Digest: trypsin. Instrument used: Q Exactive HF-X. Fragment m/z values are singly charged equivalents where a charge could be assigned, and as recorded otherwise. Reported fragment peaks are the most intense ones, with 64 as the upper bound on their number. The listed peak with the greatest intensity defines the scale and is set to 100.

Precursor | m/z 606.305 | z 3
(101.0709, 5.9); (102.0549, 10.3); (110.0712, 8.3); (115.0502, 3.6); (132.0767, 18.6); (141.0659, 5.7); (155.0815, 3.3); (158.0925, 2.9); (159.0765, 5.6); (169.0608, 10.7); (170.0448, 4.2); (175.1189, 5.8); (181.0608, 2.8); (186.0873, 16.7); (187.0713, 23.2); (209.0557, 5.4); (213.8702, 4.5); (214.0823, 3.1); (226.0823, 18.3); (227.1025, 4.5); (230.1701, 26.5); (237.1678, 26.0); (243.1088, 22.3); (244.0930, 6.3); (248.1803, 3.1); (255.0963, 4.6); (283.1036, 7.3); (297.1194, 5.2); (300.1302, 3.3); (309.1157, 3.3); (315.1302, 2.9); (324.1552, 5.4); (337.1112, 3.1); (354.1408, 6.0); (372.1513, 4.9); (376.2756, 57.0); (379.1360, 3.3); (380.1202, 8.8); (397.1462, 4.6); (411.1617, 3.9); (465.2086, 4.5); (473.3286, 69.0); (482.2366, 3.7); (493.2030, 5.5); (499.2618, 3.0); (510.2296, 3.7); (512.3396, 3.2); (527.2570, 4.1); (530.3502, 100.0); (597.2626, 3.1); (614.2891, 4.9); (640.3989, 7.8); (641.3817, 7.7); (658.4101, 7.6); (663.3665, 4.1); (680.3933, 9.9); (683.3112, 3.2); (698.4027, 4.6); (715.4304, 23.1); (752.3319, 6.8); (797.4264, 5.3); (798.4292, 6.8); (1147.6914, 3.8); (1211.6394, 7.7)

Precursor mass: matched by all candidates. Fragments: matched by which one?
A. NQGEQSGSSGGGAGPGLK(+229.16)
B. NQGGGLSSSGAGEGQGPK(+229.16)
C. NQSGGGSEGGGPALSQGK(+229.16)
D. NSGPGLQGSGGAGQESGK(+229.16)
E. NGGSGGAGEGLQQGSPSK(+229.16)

B, peptide NQGGGLSSSGAGEGQGPK(+229.16).

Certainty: confident, 99%
Labelled peaks: 101.0709 = Q immonium, 102.0549 = E immonium, 115.0502 = int. GG, 155.0815 = int. GP, 158.0925 = int. QG-CO, 159.0765 = int. GE-CO, 169.0608 = int. GE-H2O, 186.0873 = int. QG, 187.0713 = int. GE, 226.0823 = b2-NH3, 230.1701 = whole tag, 237.1678 = y2++, 243.1088 = b2, 244.0930 = int. GEG, 283.1036 = b3-NH3, 297.1194 = int. EGQ-H2O, 300.1302 = b3, 315.1302 = int. EGQ, 372.1513 = int. GEGQ, 376.2756 = y1, 397.1462 = b5-NH3, 473.3286 = y2, 499.2618 = a6, 510.2296 = b6-NH3, 512.3396 = y3-H2O, 527.2570 = b6, 530.3502 = y3, 597.2626 = b7-NH3, 614.2891 = b7, 640.3989 = y4-H2O, 641.3817 = y4-NH3, 658.4101 = y4, 683.3112 = b8-H2O, 698.4027 = y5-NH3, 715.4304 = y5